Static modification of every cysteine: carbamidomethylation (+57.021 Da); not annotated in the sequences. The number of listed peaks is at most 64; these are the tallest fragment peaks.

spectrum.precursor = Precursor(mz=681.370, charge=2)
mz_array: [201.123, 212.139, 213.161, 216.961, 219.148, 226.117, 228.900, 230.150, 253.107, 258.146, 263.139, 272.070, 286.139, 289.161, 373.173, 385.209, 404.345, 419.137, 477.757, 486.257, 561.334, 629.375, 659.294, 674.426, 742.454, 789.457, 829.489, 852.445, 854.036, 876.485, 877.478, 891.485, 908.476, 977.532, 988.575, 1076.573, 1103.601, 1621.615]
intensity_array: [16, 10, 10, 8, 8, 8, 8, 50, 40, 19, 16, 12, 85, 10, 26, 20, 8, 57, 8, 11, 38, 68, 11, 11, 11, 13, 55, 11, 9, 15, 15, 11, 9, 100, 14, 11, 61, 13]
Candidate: (carb)-EIVTSDLPVFAK
Reliability: strong
PTMs: carbamylation on the N-terminus
Share of listed intensity explained: 32%
Bonds covered: 5 of 11
From protein: Alanine--tRNA ligase (NEMVEDRAFT_v1g189992, A7SHU9)
Protein positions: 654-665
Order taken from the database: E1-I2, L7-K12
Marked peaks:
- y_2-NH3, 201.123
- a_2, 258.146
- b_2, 286.139
- b_3, 385.209
- b_4, 486.257
- y_6, 674.426
- y_7, 789.457
- y_8, 876.485
- y_9, 977.532

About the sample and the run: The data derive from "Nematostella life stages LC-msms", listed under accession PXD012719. The analysed material came from Nematostella vectensis. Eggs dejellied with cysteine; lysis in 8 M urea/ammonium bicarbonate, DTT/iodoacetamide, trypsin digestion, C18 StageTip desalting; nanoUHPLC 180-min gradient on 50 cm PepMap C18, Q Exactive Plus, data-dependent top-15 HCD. The protease used was trypsin. Fragment m/z values are singly charged equivalents where a charge could be assigned, and as recorded otherwise.